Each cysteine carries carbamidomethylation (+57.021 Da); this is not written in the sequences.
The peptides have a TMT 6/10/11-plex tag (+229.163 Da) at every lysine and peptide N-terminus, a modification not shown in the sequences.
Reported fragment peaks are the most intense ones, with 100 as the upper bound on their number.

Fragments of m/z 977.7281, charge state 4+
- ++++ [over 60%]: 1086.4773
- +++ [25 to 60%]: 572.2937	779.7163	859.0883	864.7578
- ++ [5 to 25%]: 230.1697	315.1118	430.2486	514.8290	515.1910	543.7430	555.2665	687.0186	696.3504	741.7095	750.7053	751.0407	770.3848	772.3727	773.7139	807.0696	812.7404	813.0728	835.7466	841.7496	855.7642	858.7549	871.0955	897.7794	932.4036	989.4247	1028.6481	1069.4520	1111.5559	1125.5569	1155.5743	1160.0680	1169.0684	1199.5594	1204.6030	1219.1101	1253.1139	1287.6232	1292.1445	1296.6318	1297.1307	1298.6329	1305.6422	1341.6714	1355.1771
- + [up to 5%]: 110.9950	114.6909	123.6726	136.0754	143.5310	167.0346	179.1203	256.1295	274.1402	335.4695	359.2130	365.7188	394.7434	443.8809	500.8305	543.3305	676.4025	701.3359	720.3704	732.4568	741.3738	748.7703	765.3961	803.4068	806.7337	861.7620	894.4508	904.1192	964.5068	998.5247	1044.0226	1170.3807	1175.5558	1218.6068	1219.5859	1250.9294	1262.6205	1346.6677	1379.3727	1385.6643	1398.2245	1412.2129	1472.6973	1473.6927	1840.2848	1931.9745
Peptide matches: {"EAIQKPPERDSCGCYSVSSVLPGCAEPWNR": "99%"}
Mods: only the fixed ones
Monoisotopic mass: 3906.8857 Da
Precursor error: -0.6 ppm
Matched intensity: 59%
Bond coverage: 18 of 29
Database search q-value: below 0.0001
Measured neutral mass: 3906.883 Da
Peak identities:
136.0754	immonium Y
230.1697	whole tag
256.1295	int(SVS-H2O)
274.1402	int(SVS)
315.1118	int(PGC)
359.2130	b1
430.2486	b2
514.8290	b5^2
515.1910	int(PGCAE)
543.3305	b3
543.7430	y9^2
555.2665	y4-NH3
572.2937	y4
676.4025	b8^2
696.3504	b14^3
701.3359	y5
750.7053	b15^3
751.0407	b15^3 13C
772.3727	y6
779.7163	b16^3
812.7404	b17^3
813.0728	b17^3 13C
841.7496	b18^3
932.4036	y7
989.4247	y8
1028.6481	b5
1044.0226	b14^2
1069.4520	y9-NH3
1086.4773	y9
1125.5569	b15^2
1160.0680	b16-H2O^2
1169.0684	b16^2
1199.5594	y10
1218.6068	b17^2
1219.1101	b17^2 13C
1253.1139	b18-H2O^2
1296.6318	b19-H2O^2
1297.1307	b19-NH3^2
1298.6329	y11
1305.6422	b19^2
1346.6677	b20-NH3^2
1355.1771	b20^2
1385.6643	y12
1472.6973	y13
1473.6927	y13 13C

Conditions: Species: Felis catus. Sample details: material: kidney medulla. Protease used: trypsin. The instrument in this experiment was Orbitrap Fusion Lumos.